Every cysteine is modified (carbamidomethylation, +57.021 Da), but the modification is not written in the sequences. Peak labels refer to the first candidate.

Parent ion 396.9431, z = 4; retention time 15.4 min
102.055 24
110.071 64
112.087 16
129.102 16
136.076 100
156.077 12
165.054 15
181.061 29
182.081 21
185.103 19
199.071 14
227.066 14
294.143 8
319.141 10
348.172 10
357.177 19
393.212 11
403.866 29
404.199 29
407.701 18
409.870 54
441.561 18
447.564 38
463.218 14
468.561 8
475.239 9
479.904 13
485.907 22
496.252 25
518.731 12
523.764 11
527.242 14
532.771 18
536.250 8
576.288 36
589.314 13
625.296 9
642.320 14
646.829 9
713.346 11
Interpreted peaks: 182.081 is y1 +Y; 319.141 is y2 +H; 475.239 is y3 +R; 576.288 is y4 +T; 713.346 is y5 +H; 357.177 is y5(2+); 407.701 is y6(2+) +T; 536.250 is y8(2+) +EQ; 409.870 is y9(3+) +R; 447.564 is y10(3+) +L; 485.907 is y11(3+) +D; 468.561 is b11(3+); 348.172 is y5-H2O(2+); 463.218 is y7-NH3(2+); 527.242 is y8-H2O(2+); 227.066 is b2-H2O; 496.252 is b4-H2O; 625.296 is b5-H2O; 102.055 is a1; 110.071 is H immonium; 112.087 is R-NH3 immonium; 136.076 is Y immonium
ID: EDLREQTHTRHY (high, 99%)
Modified residues: none; Molecular formula: C66H101N23O23; Matched intensity: 65%; Bond coverage: 10 of 11; Neutral mass: 1583.743 Da

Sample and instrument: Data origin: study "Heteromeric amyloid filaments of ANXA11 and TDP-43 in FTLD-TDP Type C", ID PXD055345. Organism(s): Homo sapiens. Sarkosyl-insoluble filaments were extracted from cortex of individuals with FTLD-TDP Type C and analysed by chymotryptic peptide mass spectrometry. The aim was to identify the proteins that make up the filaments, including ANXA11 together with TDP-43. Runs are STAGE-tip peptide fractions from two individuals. The sample: material: prefrontal cortex, sarkosyl-insoluble filament extract; clinical group: FTLD-TDP type C; extract: sarkosyl-insoluble, chymotrypsin digest; fraction: 1. Digestion enzyme: chymotrypsin. Recorded with HCD fragmentation (instrument: Q Exactive Plus).